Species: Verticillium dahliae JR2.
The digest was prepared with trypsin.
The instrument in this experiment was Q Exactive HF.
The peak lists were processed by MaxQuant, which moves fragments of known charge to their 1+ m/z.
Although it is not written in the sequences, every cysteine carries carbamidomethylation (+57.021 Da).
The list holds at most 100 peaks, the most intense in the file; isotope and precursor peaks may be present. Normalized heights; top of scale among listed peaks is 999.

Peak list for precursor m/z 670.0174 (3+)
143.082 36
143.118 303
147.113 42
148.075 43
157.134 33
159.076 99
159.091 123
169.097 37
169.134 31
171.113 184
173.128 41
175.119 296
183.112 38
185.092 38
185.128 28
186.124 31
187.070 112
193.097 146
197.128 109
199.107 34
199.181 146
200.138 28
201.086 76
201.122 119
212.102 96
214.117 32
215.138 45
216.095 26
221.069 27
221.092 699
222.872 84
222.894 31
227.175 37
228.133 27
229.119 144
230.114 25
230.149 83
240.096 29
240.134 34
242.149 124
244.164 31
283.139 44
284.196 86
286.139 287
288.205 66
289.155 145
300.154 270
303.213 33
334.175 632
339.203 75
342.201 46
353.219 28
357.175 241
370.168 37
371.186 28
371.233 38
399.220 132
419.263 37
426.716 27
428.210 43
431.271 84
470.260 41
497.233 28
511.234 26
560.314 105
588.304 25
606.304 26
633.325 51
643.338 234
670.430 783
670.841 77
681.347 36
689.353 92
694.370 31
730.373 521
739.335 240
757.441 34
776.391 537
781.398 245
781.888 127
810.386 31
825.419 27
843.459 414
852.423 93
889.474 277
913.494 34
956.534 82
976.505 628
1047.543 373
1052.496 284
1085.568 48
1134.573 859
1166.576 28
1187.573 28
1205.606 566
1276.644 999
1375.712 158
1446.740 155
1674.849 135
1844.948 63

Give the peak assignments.
175.119 is y1, 288.205 is y2, 357.175 is y6-NH3^2+, 370.168 is b8^2+, 426.716 is b9^2+, 470.260 is y8-NH3^2+, 511.234 is b6, 606.304 is b7-H2O, 643.338 is y5, 730.373 is y6, 739.335 is b8, 843.459 is y7, 852.423 is b9, 956.534 is y8, 1052.496 is b11, 1085.568 is y9

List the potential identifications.
GHTGASIDIAEIISPEEIR
P(correct): 0.99

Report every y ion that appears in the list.
y1, y2, y5, y6, y7, y8 and y9.

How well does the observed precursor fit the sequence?
We calculate m/z 670.0164, so the error is +1.5 ppm.

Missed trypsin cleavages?
Count: 0.